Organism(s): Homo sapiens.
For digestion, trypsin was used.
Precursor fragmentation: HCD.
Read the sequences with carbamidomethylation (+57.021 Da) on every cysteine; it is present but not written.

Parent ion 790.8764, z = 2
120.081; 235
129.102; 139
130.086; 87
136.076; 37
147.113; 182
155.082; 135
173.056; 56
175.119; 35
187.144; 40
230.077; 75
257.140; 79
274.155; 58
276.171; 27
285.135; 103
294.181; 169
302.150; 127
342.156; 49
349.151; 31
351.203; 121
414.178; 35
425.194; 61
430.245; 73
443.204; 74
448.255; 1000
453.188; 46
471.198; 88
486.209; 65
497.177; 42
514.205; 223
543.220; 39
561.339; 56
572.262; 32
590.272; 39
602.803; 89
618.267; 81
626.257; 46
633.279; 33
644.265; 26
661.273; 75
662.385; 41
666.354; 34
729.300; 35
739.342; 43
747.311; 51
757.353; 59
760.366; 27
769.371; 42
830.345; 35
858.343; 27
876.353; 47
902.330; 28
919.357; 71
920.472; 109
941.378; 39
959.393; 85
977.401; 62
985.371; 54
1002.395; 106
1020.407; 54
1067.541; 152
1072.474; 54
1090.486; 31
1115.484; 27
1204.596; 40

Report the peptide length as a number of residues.
13 residues in total.

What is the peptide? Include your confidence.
{"(carb)-EGFHFEETLPGFK": "99%"}

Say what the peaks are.
147.113	y1
294.181	y2
351.203	y3
448.255	y4
561.339	y5
662.385	y6
920.472	y8
1067.541	y9
1204.596	y10
602.803	y10^2+
173.056	b1
230.077	b2
514.205	b4
661.273	b5
919.357	b7
1020.407	b8
129.102	y1-H2O
130.086	y1-NH3
276.171	y2-H2O
430.245	y4-H2O
1002.395	b8-H2O
1115.484	b9-H2O
349.151	a3
486.209	a4
633.279	a5
155.082	PG internal
257.140	FH-CO internal
285.135	FH internal
302.150	PGF internal
342.156	GFH internal
414.178	HFE internal
543.220	HFEE internal
120.081	Imm-F

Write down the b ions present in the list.
b1, b2, b4, b5, b7 and b8.